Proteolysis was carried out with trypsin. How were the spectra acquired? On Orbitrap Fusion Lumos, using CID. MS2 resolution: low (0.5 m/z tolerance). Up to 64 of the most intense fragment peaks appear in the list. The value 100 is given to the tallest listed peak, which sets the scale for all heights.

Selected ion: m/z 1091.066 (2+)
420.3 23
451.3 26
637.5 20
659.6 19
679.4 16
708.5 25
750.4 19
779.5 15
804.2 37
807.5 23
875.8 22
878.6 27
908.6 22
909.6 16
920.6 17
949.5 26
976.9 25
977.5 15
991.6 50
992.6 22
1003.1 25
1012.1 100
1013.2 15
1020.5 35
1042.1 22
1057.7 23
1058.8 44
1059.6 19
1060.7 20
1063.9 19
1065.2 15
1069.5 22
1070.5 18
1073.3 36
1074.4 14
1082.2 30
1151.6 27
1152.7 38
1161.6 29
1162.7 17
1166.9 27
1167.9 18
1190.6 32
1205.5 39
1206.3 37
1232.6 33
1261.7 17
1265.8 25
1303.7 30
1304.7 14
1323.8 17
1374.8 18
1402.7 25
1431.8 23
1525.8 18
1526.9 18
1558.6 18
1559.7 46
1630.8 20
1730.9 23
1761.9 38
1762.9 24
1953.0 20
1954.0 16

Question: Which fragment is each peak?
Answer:
y8	991.6
y15	1559.7
y17	1761.9
b8	1020.5
y11	1232.6
b10	1190.6
y12	1303.7
parent-H2O²⁺	1082.2
y10	1161.6
b6	878.6
b7	949.5
y17 13C	1762.9
y13	1431.8
y6	807.5
b1	420.3
y8 13C	992.6
y16	1630.8
b5	750.4
b12	1374.8
y7	920.6
y10 13C	1162.7
b11	1261.7
b4	679.4
y12 13C	1304.7

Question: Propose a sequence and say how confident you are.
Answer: (tmtpro)-DMAGAQAAAVALNEEFLR 99%

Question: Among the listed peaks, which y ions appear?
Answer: y6, y7, y8, y10, y11, y12, y13, y15, y16 and y17.